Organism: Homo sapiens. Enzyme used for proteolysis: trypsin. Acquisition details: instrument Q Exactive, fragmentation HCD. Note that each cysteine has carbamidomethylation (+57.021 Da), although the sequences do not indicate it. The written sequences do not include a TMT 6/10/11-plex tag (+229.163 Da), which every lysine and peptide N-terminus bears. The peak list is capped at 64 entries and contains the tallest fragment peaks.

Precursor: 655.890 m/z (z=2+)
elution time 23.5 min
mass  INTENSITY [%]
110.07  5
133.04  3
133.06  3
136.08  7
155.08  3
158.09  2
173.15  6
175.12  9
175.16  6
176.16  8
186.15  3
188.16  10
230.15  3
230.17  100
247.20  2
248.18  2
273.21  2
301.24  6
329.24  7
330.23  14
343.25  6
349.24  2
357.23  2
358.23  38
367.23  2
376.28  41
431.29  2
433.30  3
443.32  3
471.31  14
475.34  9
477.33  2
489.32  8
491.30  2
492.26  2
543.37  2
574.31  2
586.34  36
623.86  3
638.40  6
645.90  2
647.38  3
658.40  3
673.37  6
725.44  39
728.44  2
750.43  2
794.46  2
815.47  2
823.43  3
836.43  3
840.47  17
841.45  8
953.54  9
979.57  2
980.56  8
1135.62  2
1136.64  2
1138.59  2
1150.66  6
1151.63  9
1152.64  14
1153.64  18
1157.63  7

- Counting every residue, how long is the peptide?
  7 residues long.

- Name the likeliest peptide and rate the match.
  QIN(deam)SYVK [0.99]

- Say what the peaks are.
  Imm-Y at 136.08 | whole tag at 230.17 | a1 at 330.23 | b1 at 358.23 | y1 at 376.28 | a2 at 443.32 | b2 at 471.31 | y2 at 475.34 | b3 at 586.34 | y3 at 638.40 | p-NH3++ at 647.38 | b4 at 673.37 | y4 at 725.44 | y5-NH3 at 823.43 | b5 at 836.43 | y5 at 840.47 | y6 at 953.54

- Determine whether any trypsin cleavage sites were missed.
  None.